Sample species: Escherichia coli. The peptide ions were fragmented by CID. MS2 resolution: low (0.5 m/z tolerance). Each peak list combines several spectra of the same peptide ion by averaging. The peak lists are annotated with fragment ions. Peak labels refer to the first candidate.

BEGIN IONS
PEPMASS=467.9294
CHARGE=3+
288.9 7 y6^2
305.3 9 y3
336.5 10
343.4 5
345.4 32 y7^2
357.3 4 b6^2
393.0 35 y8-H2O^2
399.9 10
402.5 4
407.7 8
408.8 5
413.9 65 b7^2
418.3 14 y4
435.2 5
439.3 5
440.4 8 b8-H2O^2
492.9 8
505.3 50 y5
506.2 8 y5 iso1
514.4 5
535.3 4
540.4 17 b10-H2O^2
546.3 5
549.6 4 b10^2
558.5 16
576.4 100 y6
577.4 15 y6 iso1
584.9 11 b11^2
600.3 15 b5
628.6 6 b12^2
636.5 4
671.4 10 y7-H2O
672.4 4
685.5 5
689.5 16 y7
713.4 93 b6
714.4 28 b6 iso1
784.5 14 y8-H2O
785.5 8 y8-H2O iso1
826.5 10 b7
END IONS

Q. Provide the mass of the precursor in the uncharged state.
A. 1400.766 Da; that is (m/z − 1.00728) times 3.

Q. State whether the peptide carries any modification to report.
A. No, nothing to report.

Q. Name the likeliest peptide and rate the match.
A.
#1 VHYAEIIASIASK, confident

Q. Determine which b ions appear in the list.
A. b5, b6, b7, b10, b11 and b12.

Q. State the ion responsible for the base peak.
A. The m/z 576.4 peak is y6, meaning the last 6 residues (ASIASK), charge 1+.

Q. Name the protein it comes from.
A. Acetaldehyde dehydrogenase (mhpF, P77580), residues 149 to 161.